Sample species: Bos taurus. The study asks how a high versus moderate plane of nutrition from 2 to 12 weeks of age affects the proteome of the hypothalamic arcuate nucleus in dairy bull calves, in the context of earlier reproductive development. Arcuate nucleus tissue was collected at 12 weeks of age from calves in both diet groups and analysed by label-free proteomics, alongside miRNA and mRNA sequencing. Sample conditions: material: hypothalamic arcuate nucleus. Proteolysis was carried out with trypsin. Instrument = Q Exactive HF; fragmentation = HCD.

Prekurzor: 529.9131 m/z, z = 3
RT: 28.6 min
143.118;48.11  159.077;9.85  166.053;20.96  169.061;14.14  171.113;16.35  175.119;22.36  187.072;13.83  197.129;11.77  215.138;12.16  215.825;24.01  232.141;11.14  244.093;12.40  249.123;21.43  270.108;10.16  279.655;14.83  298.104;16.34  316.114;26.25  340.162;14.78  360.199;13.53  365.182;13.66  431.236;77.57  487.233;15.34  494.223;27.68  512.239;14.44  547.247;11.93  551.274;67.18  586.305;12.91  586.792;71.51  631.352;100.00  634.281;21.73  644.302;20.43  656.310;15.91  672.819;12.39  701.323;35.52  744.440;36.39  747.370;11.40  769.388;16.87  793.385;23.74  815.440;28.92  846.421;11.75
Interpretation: unknown
Precursor neutral mass: 1586.717 Da